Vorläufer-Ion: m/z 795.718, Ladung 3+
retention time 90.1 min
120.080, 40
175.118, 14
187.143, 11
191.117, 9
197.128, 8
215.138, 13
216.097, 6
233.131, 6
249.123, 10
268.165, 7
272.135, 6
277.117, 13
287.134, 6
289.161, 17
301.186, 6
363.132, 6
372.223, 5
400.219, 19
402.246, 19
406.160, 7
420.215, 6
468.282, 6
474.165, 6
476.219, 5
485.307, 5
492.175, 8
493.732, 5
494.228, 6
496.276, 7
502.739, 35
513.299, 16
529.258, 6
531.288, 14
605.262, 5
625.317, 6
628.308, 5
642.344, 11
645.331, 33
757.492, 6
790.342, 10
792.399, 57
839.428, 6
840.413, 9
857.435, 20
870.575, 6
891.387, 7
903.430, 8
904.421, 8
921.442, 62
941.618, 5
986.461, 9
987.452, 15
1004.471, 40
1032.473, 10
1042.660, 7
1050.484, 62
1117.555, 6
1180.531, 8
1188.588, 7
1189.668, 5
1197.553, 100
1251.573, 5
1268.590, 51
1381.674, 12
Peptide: ITANIESQM[Oxidation]IAFEEFNELNR
Assignment confidence: 0.99
Elemental formula: C103H161N27O36S
Monoisotopic mass: 2384.1318 Da
Cleavages seen: 16 of 19
Source protein: Transmembrane protein (KIW84_076746, A0A9D4VZ21)
Species: Pisum sativum
Residues the ladder does not order: I1-T2, A3-N4, S7-Q8
Interpreted peaks: 175.118 (y1), 289.161 (y2), 402.246 (y3), 531.288 (y4), 645.331 (y5), 792.399 (y6), 921.442 (y7), 1050.484 (y8), 1197.553 (y9), 1268.590 (y10), 1381.674 (y11), 215.138 (b2), 400.219 (b4), 513.299 (b5), 642.344 (b6), 857.435 (b8), 1004.471 (b9), 1117.555 (b10), 1188.588 (b11), 272.135 (y2-NH3), 628.308 (y5-NH3), 903.430 (y7-H2O), 904.421 (y7-NH3), 1032.473 (y8-H2O), 1180.531 (y9-NH3), 1251.573 (y10-NH3), 197.128 (b2-H2O), 268.165 (b3-H2O), 496.276 (b5-NH3), 625.317 (b6-NH3), 839.428 (b8-H2O), 840.413 (b8-NH3), 986.461 (b9-H2O), 987.452 (b9-NH3), 187.143 (a2), 372.223 (a4), 485.307 (a5), 216.097 (int. SQ), 249.123 (int. FE-CO), 277.117 (int. FE), 287.134 (int. TAN), 363.132 (int. SQM[Oxidation]), 406.160 (int. FEE), 476.219 (int. SQM[Oxidation]I), 492.175 (int. ESQM[Oxidation]), 120.080 (imm F)

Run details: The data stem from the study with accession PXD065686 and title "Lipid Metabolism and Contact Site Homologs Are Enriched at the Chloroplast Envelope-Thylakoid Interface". Organism: Lathyrus oleraceus. Sample conditions: material: chloroplast membrane fraction; extract: sucrose gradient membrane fraction, in-gel tryptic digest. Proteins were subjected to digestion with trypsin. Measured on Orbitrap Eclipse.